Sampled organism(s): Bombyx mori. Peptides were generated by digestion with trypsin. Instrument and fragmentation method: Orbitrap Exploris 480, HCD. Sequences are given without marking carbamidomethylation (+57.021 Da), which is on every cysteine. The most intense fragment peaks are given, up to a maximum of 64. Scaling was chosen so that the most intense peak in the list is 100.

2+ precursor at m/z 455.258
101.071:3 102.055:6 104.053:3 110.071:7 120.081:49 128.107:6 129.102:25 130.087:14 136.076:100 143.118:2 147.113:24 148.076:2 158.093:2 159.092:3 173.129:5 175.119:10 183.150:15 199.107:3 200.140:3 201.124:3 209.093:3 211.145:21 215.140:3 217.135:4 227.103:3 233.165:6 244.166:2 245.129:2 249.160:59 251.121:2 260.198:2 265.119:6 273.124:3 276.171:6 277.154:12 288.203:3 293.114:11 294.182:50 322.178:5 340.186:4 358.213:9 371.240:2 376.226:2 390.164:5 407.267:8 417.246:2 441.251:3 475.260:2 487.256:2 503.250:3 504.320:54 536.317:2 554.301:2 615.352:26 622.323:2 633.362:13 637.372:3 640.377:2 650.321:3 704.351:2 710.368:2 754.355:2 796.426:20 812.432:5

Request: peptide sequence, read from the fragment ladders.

Given a precursor m/z of 455.258 and a charge of 2+, the neutral mass equals 908.501 Da.

y ladder, starting at 19.018 for water plus a proton, read from the C-terminus:
y1 147.113: +128.095 = K
y2 294.182: +147.069 = F
y3 407.267: +113.085 = L/I
y4 504.320: +97.053 = P
y5 633.362: +129.042 = E
y6 796.426: +163.064 = Y
MH+ minus the last y ion: 113.08 = L/I

The b series is read from the N-terminus and starts from a proton (1.007):
b2 277.154: +276.147 = a gap, perhaps L/I + Y
b4 503.250: +226.096 = a gap, perhaps E + P
The last b ion falls 388.25 short of MH+ minus water, which corresponds to an unassigned stretch

The spectrum matches LYEPLFK, whose calculated mass is 908.501 Da. Note that the steps do not separate L from I.

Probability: 99%
Annotation:
mz,ion
136.076,immonium Y
249.160,a2
504.320,y4
294.182,y2
120.081,immonium F
615.352,y5-H2O
129.102,y1-H2O
147.113,y1
211.145,PL internal
796.426,y6
183.150,PL-CO internal
130.087,y1-NH3
633.362,y5
277.154,b2
293.114,YE internal
358.213,PLF internal
407.267,y3
265.119,YE-CO internal
276.171,y2-H2O
102.055,immonium E
322.178,EPL-H2O internal
390.164,YEP internal
340.186,EPL internal
199.107,EP-CO internal
503.250,b4
209.093,EP-H2O internal
227.103,EP internal
487.256,EPLF internal